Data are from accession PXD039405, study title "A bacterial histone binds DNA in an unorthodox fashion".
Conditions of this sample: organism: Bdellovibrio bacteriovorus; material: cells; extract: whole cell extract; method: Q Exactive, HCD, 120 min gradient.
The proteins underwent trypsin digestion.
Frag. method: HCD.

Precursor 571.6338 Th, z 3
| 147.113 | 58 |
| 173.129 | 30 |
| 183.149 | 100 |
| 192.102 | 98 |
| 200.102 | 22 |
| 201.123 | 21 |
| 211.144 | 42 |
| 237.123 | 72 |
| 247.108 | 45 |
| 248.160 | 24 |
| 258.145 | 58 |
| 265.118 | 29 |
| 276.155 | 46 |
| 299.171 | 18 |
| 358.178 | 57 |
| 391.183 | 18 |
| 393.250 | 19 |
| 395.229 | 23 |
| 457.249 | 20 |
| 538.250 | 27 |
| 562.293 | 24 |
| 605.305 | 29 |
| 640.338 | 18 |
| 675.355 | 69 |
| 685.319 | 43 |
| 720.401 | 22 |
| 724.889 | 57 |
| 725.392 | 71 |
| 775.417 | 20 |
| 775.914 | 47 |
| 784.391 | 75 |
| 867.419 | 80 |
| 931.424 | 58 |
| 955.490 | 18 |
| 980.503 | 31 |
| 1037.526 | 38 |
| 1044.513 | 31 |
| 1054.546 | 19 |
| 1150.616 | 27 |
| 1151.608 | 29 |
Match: YTVAQLLEREDFTK, confident, 99%
PTMs: none
Calculated mass: 1711.8781 Da
Error: +0.9 ppm
Matched intensity: 34%
Bonds covered: 8 of 13
From protein: Tyrosine--tRNA ligase (tyrS, Q6MNQ2)
Protein positions: 145-158
Taxon: Bdellovibrio bacteriovorus
Order not fixed by the main ion series: A4-Q5, L7-D11
Peak annotations:
- 147.113: y_1
- 237.123: a_2
- 247.108: b_2-H2O
- 248.160: y_2
- 265.118: b_2
- 299.171: int(VAQ)
- 395.229: y_3
- 675.355: y_11²⁺
- 724.889: y_12²⁺
- 725.392: y_12²⁺ isotope
- 775.417: y_13²⁺
- 1037.526: y_8
- 1150.616: y_9